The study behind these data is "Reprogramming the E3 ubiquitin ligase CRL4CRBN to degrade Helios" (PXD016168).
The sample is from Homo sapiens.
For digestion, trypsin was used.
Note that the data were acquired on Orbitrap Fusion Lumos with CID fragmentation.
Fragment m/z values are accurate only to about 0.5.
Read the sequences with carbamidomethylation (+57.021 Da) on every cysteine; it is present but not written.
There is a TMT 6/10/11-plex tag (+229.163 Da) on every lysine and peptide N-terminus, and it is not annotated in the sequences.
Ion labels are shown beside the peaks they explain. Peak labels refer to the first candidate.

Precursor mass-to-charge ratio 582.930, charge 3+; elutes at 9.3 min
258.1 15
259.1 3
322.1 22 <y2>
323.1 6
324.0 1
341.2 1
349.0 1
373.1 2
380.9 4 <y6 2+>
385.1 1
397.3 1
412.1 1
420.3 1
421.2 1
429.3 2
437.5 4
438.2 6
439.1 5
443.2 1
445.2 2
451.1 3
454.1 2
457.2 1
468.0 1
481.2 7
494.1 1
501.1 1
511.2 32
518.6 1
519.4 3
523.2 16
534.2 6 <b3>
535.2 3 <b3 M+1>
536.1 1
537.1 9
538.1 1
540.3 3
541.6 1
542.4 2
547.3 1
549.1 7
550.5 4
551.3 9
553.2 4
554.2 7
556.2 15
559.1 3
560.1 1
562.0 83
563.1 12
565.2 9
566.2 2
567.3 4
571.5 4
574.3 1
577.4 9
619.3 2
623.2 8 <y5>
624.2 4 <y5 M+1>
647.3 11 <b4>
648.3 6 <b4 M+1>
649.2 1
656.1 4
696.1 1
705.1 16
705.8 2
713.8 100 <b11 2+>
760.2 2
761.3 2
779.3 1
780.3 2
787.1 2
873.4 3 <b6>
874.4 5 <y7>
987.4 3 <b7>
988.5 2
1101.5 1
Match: SGCIPENHGEDM[Oxidation]R, 99%
Monoisotopic mass: 1745.7664 Da; Precursor neutral mass: 1745.768 Da